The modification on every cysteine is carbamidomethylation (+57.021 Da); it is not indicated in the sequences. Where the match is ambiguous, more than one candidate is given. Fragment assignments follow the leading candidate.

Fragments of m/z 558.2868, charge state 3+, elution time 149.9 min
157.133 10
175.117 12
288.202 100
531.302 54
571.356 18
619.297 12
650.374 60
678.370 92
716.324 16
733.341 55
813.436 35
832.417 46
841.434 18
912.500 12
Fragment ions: 175.12 = y_1 +R, 288.20 = y_2 +I, 619.30 = y_5 +SED, 733.34 = y_6 +N, 832.42 = y_7 +V, 531.30 = b_4, 678.37 = b_5 +F, 841.43 = b_6 +Y, 716.32 = y_6-NH3, 650.37 = a_5, 813.44 = a_6
Best hit: RFLNFYVNSEDIR (very strong, 99%)
Molecular formula: C76H113N21O22; Theoretical neutral mass: 1671.8369 Da; Bond coverage: 7 of 12; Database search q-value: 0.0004; Order taken from the database: R1-N4, S9-D11

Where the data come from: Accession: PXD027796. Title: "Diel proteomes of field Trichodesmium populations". Field populations of the nitrogen-fixing cyanobacterium Trichodesmium were sampled over a diel cycle in the subtropical Atlantic to follow day-night oscillations of the proteome. Colonies were collected in biological triplicate at several time points, and the study asks how photosynthesis and nitrogen fixation can occur together during the day. The sample: organism: Trichodesmium; material: colonies of mixed morphology; setting: open ocean surface, subtropical Atlantic; extract: SDS protein extract, tryptic digest. Proteolysis was carried out with trypsin. Measurements were performed with Q Exactive HF as the instrument.